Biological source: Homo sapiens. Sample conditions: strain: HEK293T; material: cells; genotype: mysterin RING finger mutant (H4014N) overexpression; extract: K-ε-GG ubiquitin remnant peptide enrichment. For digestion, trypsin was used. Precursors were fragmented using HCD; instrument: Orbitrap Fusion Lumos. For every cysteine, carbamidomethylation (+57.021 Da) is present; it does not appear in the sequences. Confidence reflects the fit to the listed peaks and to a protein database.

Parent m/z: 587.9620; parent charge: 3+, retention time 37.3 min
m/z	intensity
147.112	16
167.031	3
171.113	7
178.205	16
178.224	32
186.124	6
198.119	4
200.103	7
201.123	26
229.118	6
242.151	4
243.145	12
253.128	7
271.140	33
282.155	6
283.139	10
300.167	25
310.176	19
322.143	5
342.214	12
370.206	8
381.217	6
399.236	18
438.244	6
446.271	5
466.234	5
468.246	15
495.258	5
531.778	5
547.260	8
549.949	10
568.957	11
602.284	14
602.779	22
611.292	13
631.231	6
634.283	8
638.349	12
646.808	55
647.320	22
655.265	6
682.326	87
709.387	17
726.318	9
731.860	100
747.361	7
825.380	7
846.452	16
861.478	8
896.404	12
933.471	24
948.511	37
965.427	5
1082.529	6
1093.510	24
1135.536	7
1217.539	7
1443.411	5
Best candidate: GK[+114.0429]VAAQCSHAAVSAYK
ID confidence: firm
Formula: C74H120N24O24S
Matched intensity: 66%
Backbone bonds with an ion: 14 of 15
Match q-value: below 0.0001
Protein: Peptidyl-tRNA hydrolase 2, mitochondrial (PTRH2, Q9Y3E5)
Position in protein: 80-95
What each peak is: y1 = 147.112, internal VA = 171.113, internal AQ = 200.103, internal VAA = 242.151, internal AAQ = 271.140, b2-18 = 282.155, b2-17 = 283.139, b2 = 300.167, y2 = 310.176, internal K[+114.0429]V = 342.214, internal VAAQ = 370.206, y3 = 381.217, b3 = 399.236, y4 = 468.246, y10^2+ = 547.260, y15^3+ = 568.957, y11-18^2+ = 602.284, y11-17^2+ = 602.779, y11^2+ = 611.292, y6 = 638.349, y12^2+ = 646.808, y13^2+ = 682.326, y7 = 709.387, y14^2+ = 731.860, y8 = 846.452, y9 = 933.471, y10 = 1093.510